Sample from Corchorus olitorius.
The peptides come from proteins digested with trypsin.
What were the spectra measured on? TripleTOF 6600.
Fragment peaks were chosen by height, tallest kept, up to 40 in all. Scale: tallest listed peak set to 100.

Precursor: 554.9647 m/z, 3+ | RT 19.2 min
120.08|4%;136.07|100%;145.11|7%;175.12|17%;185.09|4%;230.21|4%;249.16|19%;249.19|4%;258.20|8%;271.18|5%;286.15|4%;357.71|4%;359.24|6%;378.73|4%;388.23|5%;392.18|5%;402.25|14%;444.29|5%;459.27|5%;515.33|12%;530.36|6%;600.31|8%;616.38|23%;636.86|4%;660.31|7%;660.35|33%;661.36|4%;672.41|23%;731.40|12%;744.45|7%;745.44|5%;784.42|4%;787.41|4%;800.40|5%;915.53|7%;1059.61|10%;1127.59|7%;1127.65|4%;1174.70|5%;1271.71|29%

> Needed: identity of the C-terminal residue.
R (arginine).

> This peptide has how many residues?
Residues: 13.

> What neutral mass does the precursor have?
1661.872 Da, i.e. (m/z − 1.00728) × 3.

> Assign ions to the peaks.
y1 (175.12), y3 (402.25), y4 (515.33), y5 (616.38), y6 (744.45), b1 (258.20), b2 (444.29), b4 (660.35), b5 (731.40), y2-NH3 (286.15), b6-H2O (800.40), a1 (230.21), tag ion (145.11), b4+i (661.36)

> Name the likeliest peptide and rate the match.
(itraq4)-LWTDASTQTIVQR (99%)

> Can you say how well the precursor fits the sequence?
Calculation gives m/z 554.9692, hence an error of -8.2 ppm.